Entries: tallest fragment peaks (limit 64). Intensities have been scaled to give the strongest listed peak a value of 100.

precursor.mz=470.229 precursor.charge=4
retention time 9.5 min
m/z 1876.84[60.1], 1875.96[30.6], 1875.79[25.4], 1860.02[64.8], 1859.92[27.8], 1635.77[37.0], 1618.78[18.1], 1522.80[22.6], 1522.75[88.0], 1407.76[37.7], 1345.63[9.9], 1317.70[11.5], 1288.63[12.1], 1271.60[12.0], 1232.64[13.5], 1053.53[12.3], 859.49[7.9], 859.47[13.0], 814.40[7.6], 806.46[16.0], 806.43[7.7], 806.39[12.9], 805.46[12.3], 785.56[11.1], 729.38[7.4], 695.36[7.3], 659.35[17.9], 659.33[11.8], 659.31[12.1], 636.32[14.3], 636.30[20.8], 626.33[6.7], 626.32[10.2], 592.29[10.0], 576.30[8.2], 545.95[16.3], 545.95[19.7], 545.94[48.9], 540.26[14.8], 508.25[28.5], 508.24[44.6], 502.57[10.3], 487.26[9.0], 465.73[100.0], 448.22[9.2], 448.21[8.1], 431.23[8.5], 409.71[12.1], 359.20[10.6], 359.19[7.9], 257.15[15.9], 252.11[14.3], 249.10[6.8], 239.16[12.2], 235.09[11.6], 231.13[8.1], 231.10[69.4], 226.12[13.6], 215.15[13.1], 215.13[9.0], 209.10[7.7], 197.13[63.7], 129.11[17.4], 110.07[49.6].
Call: ELLNHAQEHFGKDKPD (confidence 99%)
Modified residues: none | Theoretical neutral mass: 1876.9068 Da | Intensity explained: 38% | Protein match: Serotransferrin (TF, Q29443) | Precursor neutral mass: 1876.887 Da | Order taken from the database: E1-L2, N4-H5, A6-Q7, E8-H9, G11-D13, P15-D16
Annotated peaks: 231.10 = y2, 359.19 = y3, 659.33 = y6, 806.39 = y7, 1271.60 = y11, 636.30 = y11++, 1522.75 = y13, 508.24 = y13+++, 1635.77 = y14, 545.94 = y14+++, 409.71 = y14++++, 806.43 = b7, 592.29 = y10-NH3++, 1618.78 = y14-NH3, 215.13 = a2, 465.73 = precursor-H2O++++, 448.21 = int(FGKD)

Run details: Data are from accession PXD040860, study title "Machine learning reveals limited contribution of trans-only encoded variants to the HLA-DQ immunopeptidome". The sample was sourced from Homo sapiens. The sample: run type: fraction series; strain: IHW09060; material: HLA-homozygous B lymphoblastoid cells; medium: RPMI with 15% fetal bovine serum and sodium pyruvate; extract: HLA-DQ-bound peptides (SPVL3 antibody affinity eluate); fraction: RP-HPLC fraction 17. Undigested sample; no protease applied. Measurements were performed with TripleTOF 5600 as the instrument.